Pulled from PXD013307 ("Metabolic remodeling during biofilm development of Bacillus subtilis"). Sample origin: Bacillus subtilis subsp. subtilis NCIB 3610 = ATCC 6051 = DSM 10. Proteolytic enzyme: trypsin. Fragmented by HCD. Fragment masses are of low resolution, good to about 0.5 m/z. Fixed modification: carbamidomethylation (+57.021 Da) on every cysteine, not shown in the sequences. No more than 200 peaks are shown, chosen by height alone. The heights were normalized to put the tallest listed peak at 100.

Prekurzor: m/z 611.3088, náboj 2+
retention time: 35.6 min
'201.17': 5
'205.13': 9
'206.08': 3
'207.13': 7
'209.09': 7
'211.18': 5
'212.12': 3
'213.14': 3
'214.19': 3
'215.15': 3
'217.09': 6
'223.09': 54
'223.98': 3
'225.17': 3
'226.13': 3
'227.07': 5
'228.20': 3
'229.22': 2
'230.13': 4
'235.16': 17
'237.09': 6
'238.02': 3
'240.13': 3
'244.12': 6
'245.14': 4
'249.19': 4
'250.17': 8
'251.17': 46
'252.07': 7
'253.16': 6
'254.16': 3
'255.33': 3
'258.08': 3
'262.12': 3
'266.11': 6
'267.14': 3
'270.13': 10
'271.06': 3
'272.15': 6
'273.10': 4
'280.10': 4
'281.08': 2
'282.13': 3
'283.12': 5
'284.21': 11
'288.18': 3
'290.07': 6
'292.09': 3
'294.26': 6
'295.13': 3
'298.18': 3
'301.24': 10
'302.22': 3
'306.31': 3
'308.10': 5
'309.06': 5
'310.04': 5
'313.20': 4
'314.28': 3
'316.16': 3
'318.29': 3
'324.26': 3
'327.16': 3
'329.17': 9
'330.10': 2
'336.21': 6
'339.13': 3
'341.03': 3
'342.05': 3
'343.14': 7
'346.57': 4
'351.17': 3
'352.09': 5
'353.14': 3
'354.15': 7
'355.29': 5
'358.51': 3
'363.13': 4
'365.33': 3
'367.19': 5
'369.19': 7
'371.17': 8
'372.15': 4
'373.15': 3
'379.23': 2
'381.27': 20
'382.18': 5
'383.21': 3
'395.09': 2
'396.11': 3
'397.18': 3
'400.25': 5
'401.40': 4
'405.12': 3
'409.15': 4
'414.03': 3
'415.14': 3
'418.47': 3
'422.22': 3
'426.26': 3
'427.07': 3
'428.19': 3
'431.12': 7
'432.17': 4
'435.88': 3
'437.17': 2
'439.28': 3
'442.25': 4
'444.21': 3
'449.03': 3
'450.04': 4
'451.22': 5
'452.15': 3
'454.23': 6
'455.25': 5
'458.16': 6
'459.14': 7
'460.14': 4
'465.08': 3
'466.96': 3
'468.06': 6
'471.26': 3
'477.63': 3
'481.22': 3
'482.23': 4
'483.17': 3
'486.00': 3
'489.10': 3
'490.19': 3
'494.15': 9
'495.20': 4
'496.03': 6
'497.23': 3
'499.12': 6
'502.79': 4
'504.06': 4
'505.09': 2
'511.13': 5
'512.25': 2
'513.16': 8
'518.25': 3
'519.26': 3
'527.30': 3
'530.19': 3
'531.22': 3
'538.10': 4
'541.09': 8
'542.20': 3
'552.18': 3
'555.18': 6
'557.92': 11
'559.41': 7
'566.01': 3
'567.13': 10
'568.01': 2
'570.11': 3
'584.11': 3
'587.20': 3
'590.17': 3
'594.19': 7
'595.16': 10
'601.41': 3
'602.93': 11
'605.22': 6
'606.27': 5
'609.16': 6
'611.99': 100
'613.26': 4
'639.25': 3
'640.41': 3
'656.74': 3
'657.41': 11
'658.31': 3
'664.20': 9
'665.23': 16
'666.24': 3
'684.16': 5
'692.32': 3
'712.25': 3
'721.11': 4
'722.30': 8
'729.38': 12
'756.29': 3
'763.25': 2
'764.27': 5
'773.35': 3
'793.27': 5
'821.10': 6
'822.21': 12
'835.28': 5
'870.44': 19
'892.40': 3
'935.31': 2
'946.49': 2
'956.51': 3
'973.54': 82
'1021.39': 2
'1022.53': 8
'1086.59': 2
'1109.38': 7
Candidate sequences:
#1 SAYHVPLCFK (confidence 90%)
Chemical formula: C57H84N14O14S | Theoretical neutral mass: 1220.6012 Da | Share of listed intensity explained: 3% | Bond coverage: 3 of 9 | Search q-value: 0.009 | Protein: Polyketide synthase PksJ (pksJ, P40806) | Location: 714-723 | Protein's organism: Bacillus subtilis | Neutral mass: 1220.603 Da | Order taken from the database: S1-H4, L7-K10
Annotation: 431.12 [a4], 459.14 [b4], 567.13 [y4], 568.01 [y4+i], 664.20 [y5]